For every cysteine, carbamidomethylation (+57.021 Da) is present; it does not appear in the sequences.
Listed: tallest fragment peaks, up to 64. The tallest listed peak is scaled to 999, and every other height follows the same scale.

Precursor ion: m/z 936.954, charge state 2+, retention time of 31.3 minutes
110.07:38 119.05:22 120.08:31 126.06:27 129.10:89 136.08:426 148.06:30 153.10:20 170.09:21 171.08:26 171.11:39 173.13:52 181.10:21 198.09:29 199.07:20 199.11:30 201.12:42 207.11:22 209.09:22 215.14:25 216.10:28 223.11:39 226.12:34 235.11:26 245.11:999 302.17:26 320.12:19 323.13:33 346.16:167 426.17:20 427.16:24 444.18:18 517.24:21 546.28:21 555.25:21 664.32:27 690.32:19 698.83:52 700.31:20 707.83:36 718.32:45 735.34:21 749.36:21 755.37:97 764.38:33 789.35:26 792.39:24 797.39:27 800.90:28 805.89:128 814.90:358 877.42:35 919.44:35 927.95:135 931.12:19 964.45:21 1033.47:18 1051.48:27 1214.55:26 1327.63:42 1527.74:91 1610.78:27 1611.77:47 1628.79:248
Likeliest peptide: QSNNKYAASSYLSLTPE
Certainty: high, 99%
Monoisotopic mass: 1871.8901 Da
Intensity explained: 86%
Bond coverage: 12 of 16
Observed mass: 1871.893 Da
Order not shown by the fragments: Q1-S2, K5-Y6
Identified fragments:
245.11: y2
136.08: imm. Y
814.90: b15^2+
1628.79: b15
346.16: y3
927.95: precursor-H2O^2+
805.89: b15-H2O^2+
755.37: b14-H2O^2+
1527.74: b14
698.83: b13-H2O^2+
173.13: internal-LS-CO
1611.77: b15-NH3
718.32: b6-NH3
1327.63: b12
201.12: internal-LS
171.11: internal-TP-CO
707.83: b13^2+
877.42: b8
764.38: b14^2+
148.06: y1
199.11: internal-TP
198.09: b2-H2O
216.10: b2
1610.78: b15-H2O
1051.48: b10
664.32: b12^2+
235.11: internal-YA
302.17: internal-SLT
1214.55: b11
789.35: b7-NH3
215.14: internal-LT
427.16: b4-NH3
207.11: internal-YA-CO
517.24: b10-H2O^2+
555.25: b5-NH3
546.28: y5
735.34: b6
964.45: b9
181.10: internal-TP-H2O
199.07: b2-NH3
426.17: b4-H2O
444.18: b4
1033.47: b10-H2O

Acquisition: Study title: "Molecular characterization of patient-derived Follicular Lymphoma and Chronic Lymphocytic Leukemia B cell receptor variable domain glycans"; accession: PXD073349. organism=Homo sapiens. Experimental condition: material: B cell receptor immunoglobulin (gel band); isotype: IgM. Enzyme: Glu-C. Measurements were performed with Orbitrap Exploris 480 as the instrument.